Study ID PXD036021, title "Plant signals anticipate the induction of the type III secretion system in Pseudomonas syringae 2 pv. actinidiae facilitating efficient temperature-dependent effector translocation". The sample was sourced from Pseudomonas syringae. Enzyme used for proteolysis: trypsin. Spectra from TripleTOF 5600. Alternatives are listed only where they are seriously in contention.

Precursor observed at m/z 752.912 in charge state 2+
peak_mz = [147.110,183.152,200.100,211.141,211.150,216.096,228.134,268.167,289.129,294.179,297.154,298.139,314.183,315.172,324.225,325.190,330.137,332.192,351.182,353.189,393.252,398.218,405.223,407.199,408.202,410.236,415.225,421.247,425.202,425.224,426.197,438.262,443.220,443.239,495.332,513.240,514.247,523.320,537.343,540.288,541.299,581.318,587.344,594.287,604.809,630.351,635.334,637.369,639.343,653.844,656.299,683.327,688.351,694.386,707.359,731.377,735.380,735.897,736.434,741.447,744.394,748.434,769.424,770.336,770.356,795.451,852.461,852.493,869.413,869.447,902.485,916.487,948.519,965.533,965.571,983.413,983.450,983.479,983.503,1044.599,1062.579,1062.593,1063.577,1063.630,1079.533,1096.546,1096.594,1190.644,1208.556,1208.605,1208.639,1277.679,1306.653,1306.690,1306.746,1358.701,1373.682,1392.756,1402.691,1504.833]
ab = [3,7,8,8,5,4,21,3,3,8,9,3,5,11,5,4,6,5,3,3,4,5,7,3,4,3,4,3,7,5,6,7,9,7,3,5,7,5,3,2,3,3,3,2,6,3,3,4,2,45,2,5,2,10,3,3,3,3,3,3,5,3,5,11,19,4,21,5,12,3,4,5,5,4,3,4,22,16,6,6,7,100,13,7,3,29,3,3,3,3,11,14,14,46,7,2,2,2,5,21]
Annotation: 147.11 [y1] | 216.10 [internal-GTG] | 228.13 [b2] | 294.18 [y2] | 297.15 [b3-H2O] | 298.14 [b3-NH3] | 315.17 [b3] | 330.14 [internal-NSQ] | 393.25 [y3] | 398.22 [y7²⁺] | 415.23 [a4] | 426.20 [b4-NH3] | 443.22 [b4] | 540.29 [b5] | 630.35 [y12-H2O²⁺] | 635.33 [b6-H2O] | 637.37 [y5] | 639.34 [y12²⁺] | 694.39 [y6] | 744.39 [precursor-NH3²⁺] | 795.45 [y7] | 852.46 [y8] | 948.52 [y9-NH3] | 965.53 [y9] | 1044.60 [y10-H2O] | 1062.59 [y10] | 1190.64 [y11] | 1277.68 [y12] | 1358.70 [b13]
Potential peptides:
  LNSQPIGTGPFVFK 0.99
Modifications: none
Elemental formula: C71H109N17O19
Measured neutral mass: 1503.809 Da